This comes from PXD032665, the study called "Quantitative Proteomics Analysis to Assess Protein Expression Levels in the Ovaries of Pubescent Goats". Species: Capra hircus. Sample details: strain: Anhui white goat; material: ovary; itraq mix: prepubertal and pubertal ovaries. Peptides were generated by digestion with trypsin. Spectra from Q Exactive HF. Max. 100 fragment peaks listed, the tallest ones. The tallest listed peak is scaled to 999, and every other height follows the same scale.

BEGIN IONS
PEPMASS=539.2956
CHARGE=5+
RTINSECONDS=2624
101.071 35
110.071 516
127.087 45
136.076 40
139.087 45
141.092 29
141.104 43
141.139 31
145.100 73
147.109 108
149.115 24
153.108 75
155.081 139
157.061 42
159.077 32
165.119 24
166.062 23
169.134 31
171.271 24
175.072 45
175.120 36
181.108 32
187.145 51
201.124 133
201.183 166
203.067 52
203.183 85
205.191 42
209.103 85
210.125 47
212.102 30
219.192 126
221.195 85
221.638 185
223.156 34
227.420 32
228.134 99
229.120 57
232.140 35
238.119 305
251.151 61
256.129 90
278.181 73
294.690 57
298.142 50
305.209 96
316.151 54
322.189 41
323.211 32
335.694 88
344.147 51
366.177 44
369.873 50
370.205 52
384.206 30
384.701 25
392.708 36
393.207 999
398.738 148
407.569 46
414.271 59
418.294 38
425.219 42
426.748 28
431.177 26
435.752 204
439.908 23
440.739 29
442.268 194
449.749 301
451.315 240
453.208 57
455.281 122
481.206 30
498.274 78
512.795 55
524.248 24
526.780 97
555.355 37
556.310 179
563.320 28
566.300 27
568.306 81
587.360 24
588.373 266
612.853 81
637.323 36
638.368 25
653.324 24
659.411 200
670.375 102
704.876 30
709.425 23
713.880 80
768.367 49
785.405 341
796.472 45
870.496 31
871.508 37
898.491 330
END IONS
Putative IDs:
1) [+304.2054]-HLDDLPGTLSDLSDLHAHK[+304.2054] [very strong]
Formula: C104[13C]14H190N32[15N]2O37; Theoretical neutral mass: 2691.4442 Da; Explained intensity: 72%; Bond coverage: 16 of 18; Precursor neutral mass: 2691.442 Da; Termini: one end was not made by the enzyme; Order not shown by the fragments: T8-L9, S10-D11
Fragment annotation:
imm. H	110.07
internal PG-CO	127.09
internal PG	155.08
internal GT	159.08
internal SD-CO	175.07
internal HA-CO	181.11
internal LS	201.12
internal SD	203.07
internal HA	209.10
b1++	221.64
internal LH-CO	223.16
internal PGT-H2O	238.12
internal LH	251.15
internal PGT	256.13
b2++	278.18
y2++	294.69
whole tag	305.21
internal LSD	316.15
internal LHA	322.19
b3++	335.69
internal LDD	344.15
internal DLH	366.18
b4-H2O++	384.21
b4++	393.21
y4++	398.74
a1+	414.27
internal DLSD	431.18
b5-H2O++	440.74
b1+	442.27
b5++	449.75
y1+	451.32
internal SDLH	453.21
y5++	455.28
b6++	498.27
y6++	512.80
b7++	526.78
b2+	555.36
y7++	556.31
b8-H2O++	568.31
y2+	588.37
y8++	612.85
y3+	659.41
b3+	670.38
y10-H2O++	704.88
y10++	713.88
b4+	785.41
y4+	796.47
a5+	870.50
b5+	898.49